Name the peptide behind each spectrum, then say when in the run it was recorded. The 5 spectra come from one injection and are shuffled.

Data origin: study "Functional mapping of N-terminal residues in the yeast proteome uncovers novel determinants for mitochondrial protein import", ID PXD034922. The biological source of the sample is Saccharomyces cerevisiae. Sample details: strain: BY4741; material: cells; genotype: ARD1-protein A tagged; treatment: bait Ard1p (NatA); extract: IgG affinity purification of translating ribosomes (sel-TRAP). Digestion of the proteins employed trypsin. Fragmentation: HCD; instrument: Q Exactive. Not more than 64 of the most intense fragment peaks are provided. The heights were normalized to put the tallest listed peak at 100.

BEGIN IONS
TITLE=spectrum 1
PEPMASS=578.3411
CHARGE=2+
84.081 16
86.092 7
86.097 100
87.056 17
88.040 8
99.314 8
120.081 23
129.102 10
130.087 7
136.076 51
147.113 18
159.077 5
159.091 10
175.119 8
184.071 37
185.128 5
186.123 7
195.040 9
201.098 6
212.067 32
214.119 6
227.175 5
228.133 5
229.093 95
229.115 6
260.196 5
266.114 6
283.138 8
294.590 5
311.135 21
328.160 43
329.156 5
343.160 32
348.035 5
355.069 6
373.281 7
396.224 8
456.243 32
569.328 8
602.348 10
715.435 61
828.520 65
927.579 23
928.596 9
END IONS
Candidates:
#1 NNVILNDLLK [0.99]
Peaks accounted for: 147.113: y1 | 260.196: y2 | 373.281: y3 | 602.348: y5 | 715.435: y6 | 828.520: y7 | 927.579: y8 | 229.093: b2 | 328.160: b3 | 129.102: y1-H2O | 130.087: y1-NH3 | 212.067: b2-NH3 | 311.135: b3-NH3 | 87.056: a1 | 201.098: a2 | 569.328: prec-H2O++ | 186.123: internal-NV-CO | 214.119: internal-NV | 227.175: internal-IL | 228.133: internal-LN | 343.160: internal-LND | 456.243: internal-ILND | 84.081: imm K-NH3 | 86.097: imm L/I | 88.040: imm D
Elution time: 52.8 minutes

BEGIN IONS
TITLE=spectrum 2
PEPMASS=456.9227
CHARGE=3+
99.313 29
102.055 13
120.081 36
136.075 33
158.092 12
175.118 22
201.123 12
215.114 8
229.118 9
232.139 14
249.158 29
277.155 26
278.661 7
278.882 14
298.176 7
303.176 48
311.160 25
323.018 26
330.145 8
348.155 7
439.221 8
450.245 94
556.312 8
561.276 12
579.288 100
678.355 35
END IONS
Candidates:
#1 YLLTTVVEFAGR [0.99]
Peaks accounted for: 175.118: y1 | 232.139: y2 | 303.176: y3 | 450.245: y4 | 579.288: y5 | 678.355: y6 | 277.155: b2 | 158.092: y1-NH3 | 215.114: y2-NH3 | 561.276: y5-H2O | 249.158: a2 | 201.123: internal-TV | 229.118: internal-VE | 330.145: internal-EFA-H2O | 348.155: internal-EFA | 102.055: imm E | 120.081: imm F | 136.075: imm Y
Elution time: 60.9 minutes

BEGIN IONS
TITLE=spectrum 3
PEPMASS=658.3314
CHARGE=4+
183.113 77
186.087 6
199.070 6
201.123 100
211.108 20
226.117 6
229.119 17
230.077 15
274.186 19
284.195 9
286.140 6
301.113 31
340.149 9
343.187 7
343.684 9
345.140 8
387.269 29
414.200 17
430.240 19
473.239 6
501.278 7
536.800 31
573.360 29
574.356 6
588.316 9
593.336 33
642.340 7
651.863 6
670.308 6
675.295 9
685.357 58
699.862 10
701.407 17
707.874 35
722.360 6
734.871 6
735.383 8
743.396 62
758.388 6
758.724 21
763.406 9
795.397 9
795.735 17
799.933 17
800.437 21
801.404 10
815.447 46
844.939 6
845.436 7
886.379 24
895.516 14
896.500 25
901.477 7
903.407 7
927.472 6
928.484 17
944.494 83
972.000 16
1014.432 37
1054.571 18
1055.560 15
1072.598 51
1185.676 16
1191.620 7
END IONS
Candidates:
#1 EVESDKSEQIANDIKENQWLVR [0.99]
Peaks accounted for: 274.186: y2 | 387.269: y3 | 573.360: y4 | 701.407: y5 | 815.447: y6 | 944.494: y7 | 1072.598: y8 | 536.800: y8++ | 1185.676: y9 | 593.336: y9++ | 707.874: y11++ | 743.396: y12++ | 799.933: y13++ | 928.484: y15++ | 972.000: y16++ | 758.388: y19+++ | 801.404: y20+++ | 229.119: b2 | 927.472: y7-NH3 | 1054.571: y8-H2O | 1055.560: y8-NH3 | 642.340: y10-NH3++ | 734.871: y12-NH3++ | 211.108: b2-H2O | 340.149: b3-H2O | 670.308: b6-H2O | 886.379: b8-H2O | 1014.432: b9-H2O | 201.123: a2 | 186.087: internal-AN | 230.077: internal-ND | 301.113: internal-AND | 345.140: internal-SEQ | 414.200: internal-IAND | 800.437: y13++ M+1
Elution time: 46.8 minutes

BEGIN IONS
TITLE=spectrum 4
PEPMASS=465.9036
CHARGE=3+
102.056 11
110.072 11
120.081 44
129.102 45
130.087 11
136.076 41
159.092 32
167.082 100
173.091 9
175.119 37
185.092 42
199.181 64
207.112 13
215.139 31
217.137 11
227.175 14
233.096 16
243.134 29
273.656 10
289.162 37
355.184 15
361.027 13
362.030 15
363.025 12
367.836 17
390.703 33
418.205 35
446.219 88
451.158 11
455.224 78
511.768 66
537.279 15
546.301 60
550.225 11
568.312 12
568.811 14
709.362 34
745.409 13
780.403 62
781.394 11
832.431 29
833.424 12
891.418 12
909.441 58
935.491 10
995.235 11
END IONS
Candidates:
#1 EMLIEAYKENR [0.99]
Peaks accounted for: 175.119: y1 | 289.162: y2 | 418.205: y3 | 546.301: y4 | 273.656: y4++ | 709.362: y5 | 355.184: y5++ | 780.403: y6 | 390.703: y6++ | 909.441: y7 | 455.224: y7++ | 511.768: y8++ | 568.312: y9++ | 446.219: y7-H2O++ | 102.056: a1 | 233.096: a2 | 199.181: internal-LI-CO | 215.139: internal-IE-CO | 227.175: internal-LI | 243.134: internal-IE | 136.076: imm Y | 568.811: y9++ M+1
Elution time: 29.6 minutes

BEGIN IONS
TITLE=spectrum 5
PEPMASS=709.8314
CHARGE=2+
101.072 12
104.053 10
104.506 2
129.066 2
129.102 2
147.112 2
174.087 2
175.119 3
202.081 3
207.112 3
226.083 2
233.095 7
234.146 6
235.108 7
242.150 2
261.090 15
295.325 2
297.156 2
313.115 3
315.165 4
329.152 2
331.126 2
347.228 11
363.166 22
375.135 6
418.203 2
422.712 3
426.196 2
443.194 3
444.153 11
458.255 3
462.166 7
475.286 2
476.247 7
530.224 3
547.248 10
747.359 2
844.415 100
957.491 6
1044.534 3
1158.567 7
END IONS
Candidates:
#1 MENSLPSIENER [0.99]
Peaks accounted for: 175.119: y1 | 418.203: y3 | 547.248: y4 | 747.359: y6 | 844.415: y7 | 422.712: y7++ | 957.491: y8 | 1044.534: y9 | 1158.567: y10 | 261.090: b2 | 375.135: b3 | 462.166: b4 | 530.224: y4-NH3 | 444.153: b4-H2O | 233.095: a2 | 174.087: internal-NS-CO | 202.081: internal-NS | 297.156: internal-NSL-H2O | 313.115: internal-ENS-H2O | 315.165: internal-NSL | 331.126: internal-ENS | 104.053: imm M
Elution time: 33.2 minutes